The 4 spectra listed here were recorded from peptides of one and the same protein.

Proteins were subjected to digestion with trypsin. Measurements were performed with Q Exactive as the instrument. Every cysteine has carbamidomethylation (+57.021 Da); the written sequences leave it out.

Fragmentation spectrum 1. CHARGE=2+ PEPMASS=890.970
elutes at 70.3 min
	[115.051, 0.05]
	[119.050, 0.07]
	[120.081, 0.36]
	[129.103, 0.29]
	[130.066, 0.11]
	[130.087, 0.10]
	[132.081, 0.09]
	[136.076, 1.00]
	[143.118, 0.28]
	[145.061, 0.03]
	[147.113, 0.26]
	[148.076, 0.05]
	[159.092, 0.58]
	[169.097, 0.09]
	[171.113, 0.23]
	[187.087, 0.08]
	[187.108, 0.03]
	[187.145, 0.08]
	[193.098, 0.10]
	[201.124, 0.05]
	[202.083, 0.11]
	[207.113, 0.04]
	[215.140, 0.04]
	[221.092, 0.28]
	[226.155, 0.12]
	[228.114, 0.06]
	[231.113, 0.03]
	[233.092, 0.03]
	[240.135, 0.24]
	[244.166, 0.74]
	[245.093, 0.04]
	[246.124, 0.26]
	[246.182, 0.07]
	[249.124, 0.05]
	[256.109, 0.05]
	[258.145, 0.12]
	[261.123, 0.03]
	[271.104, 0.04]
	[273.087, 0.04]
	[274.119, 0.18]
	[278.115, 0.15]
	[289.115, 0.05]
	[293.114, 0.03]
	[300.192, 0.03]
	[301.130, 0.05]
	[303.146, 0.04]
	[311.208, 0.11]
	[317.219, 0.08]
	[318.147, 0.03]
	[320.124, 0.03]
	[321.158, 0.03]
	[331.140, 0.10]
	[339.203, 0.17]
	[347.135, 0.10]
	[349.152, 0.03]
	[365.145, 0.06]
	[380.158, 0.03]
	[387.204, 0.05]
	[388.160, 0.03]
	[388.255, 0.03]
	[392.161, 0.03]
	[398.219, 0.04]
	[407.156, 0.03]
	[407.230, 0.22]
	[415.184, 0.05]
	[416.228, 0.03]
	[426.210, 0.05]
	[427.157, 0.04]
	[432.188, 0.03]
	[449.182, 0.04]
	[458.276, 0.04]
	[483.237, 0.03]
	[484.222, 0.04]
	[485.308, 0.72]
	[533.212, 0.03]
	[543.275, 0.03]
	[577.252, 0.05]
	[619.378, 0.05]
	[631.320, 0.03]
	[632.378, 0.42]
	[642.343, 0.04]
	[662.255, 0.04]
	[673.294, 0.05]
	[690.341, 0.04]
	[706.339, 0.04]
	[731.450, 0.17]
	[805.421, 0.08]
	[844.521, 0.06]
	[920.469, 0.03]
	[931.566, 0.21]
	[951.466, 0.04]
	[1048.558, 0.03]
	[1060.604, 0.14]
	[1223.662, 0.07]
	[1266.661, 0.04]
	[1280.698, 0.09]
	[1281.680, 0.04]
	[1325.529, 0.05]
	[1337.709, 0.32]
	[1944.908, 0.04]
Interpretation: AVSWGGYESLVFPAAVK (prob. 0.99)
Peak identities:
115.05 int GG
120.08 Imm-F
129.10 y1-H2O
130.09 y1-NH3
136.08 Imm-Y
143.12 a2
147.11 y1
159.09 Imm-W
169.10 int PA
171.11 b2
187.11 int VS
201.12 int SL
240.14 b3-H2O
246.12 int SW-CO
246.18 y2
256.11 int SW-H2O
258.15 b3
274.12 int SW
293.11 int YE
300.19 y3-NH3
301.13 int WGG
317.22 y3
331.14 int SWG
339.20 int PAAV
387.20 int FPAA
388.16 int SWGG
388.26 y4
407.16 int GGYE
426.21 b4-H2O
483.24 b5-H2O
485.31 y5
632.38 y6
731.45 y7
844.52 y8
931.57 y9
1060.60 y10
1223.66 y11
1280.70 y12
1337.71 y13
Probably co-isolated: YGGSFTISNSMEEAFKDADIVYPK, 3+, precursor 890.42. Ions: b2 221.09, y2 244.17, b3 278.12, b4 365.15, y3 407.23, y5 619.38, y8 920.47

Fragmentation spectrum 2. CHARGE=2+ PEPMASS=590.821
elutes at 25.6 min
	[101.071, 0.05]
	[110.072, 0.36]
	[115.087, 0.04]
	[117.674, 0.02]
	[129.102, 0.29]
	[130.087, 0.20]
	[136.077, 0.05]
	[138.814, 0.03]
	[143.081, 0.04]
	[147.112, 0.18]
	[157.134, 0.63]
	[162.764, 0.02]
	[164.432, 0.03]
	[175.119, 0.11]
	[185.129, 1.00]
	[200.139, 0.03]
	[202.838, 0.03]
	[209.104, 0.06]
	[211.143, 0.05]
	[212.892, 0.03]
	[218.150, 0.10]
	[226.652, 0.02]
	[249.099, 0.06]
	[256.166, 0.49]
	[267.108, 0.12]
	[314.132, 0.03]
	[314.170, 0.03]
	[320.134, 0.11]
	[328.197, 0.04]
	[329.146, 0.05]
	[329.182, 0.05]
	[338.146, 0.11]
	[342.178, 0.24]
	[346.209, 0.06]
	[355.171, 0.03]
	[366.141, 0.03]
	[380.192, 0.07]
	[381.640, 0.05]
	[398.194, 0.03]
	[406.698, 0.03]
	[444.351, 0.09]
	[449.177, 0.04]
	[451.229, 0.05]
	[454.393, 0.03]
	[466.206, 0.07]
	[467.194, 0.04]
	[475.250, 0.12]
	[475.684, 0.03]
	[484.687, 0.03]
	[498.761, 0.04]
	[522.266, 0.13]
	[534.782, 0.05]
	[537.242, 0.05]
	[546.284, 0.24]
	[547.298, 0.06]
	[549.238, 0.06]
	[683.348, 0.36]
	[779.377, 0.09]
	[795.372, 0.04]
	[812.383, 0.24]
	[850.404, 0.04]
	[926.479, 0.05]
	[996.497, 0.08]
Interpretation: LAALEHAEQAK (prob. 0.99)
Peak identities:
101.07 Imm-Q
110.07 Imm-H
115.09 int AA-CO
129.10 y1-H2O
130.09 y1-NH3
143.08 int AA
147.11 y1
157.13 a2
185.13 b2
200.14 y2-H2O
209.10 int HA
218.15 y2
249.10 int EH-H2O
256.17 b3
267.11 int EH
314.17 int ALE
320.13 int EHA-H2O
328.20 y3-H2O
329.15 int AEQ
329.18 y3-NH3
338.15 int EHA
342.18 y6++
346.21 y3
380.19 int LEH
406.70 y7++
451.23 int ALEH
466.21 int HAEQ
475.25 y4
498.76 y9++
546.28 y5
683.35 y6
795.37 y7-NH3
812.38 y7
996.50 y9

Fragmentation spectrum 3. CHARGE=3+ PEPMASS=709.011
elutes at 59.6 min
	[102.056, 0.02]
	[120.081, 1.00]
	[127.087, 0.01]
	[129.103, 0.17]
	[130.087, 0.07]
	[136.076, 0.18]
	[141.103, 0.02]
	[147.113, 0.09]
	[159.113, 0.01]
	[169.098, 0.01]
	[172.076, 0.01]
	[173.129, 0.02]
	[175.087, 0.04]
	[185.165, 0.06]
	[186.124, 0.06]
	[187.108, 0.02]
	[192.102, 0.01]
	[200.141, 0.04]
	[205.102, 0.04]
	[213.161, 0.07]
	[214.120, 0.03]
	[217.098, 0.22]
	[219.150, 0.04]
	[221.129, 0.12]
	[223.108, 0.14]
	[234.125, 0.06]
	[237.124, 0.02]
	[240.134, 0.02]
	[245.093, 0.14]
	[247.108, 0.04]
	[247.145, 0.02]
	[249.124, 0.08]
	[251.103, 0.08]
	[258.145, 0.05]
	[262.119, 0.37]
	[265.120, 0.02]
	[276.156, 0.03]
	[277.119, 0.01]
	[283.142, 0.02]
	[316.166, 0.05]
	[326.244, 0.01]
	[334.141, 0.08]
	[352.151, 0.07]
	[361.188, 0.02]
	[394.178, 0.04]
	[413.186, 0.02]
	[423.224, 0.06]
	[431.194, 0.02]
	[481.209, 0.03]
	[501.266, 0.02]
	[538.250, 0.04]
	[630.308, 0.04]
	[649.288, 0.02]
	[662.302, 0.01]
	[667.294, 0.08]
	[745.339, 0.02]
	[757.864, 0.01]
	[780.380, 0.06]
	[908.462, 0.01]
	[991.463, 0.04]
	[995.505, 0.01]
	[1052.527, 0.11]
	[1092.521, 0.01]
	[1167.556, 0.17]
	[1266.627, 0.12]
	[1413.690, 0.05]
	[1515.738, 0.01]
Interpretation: FNVSYTFVDGSKIEDFEK (prob. 0.99)
Peak identities:
102.06 Imm-E
120.08 Imm-F
129.10 y1-H2O
130.09 y1-NH3
136.08 Imm-Y
147.11 y1
159.11 int VS-CO
169.10 int VS-H2O
186.12 int NV-CO
187.11 int VS
214.12 int NV
219.15 int FV-CO
221.13 int TF-CO
223.11 int SY-CO
234.13 a2
237.12 int YT-CO
245.09 b2-NH3
247.11 int YT-H2O
247.15 int FV
249.12 int TF
251.10 int SY
258.15 y2-H2O
262.12 b2
265.12 int YT
276.16 y2
277.12 int FE
334.14 int SYT-H2O
352.15 int SYT
361.19 b3
423.22 y3
431.19 b4-NH3
538.25 y4
649.29 y5-H2O
667.29 y5
780.38 y6
995.51 y8
1052.53 y9
1167.56 y10
1266.63 y11
1413.69 y12

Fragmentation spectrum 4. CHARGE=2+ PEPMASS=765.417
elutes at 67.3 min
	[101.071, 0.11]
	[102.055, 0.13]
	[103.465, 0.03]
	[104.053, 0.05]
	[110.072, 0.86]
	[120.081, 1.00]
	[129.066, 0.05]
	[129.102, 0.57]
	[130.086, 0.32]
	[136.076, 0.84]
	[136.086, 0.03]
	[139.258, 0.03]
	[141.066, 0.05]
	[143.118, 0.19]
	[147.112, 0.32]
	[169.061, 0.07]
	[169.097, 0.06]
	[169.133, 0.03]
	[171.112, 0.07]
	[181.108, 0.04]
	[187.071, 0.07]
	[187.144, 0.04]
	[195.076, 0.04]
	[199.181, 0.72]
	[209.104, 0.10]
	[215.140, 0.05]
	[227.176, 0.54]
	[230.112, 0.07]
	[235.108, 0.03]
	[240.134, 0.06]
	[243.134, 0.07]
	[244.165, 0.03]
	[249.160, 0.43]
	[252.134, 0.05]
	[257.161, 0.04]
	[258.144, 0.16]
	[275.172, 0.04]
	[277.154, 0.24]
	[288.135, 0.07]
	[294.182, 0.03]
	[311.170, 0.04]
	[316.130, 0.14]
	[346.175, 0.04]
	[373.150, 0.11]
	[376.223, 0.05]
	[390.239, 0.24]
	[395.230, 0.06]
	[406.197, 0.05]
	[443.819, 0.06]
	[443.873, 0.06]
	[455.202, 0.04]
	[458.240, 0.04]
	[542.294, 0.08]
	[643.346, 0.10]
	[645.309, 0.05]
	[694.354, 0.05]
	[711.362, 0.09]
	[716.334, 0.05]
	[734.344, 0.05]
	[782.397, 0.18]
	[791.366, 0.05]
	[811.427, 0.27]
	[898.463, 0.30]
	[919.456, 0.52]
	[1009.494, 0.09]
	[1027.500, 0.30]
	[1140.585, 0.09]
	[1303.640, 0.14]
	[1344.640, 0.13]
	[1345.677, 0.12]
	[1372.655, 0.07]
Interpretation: LIYLESPATFTFK (prob. 0.99)
Peak identities:
102.06 Imm-E
120.08 Imm-F
129.10 y1-H2O
130.09 y1-NH3
136.08 Imm-Y
147.11 y1
169.10 int PA
199.18 a2
215.14 int LE-CO
227.18 b2
243.13 int LE
277.15 y2-NH3
294.18 y2
390.24 b3
395.23 y3
406.20 int YLE
542.29 y4
643.35 y5
811.43 y7
898.46 y8
1009.49 y9-H2O
1027.50 y9
1140.59 y10
1303.64 y11

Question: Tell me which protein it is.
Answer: Aminotransferase class I/II-fold pyridoxal phosphate-dependent enzyme (FUT82_05765, A0AAE6IUN4, Treponema phagedenis).

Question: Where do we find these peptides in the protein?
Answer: LAALEHAEQAK (74-84), FNVSYTFVDGSKIEDFEK (128-145), LIYLESPATFTFK (153-165), AVSWGGYESLVFPAAVK (338-354).

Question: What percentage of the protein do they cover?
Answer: Sequence coverage is 15% (59 of 392 residues).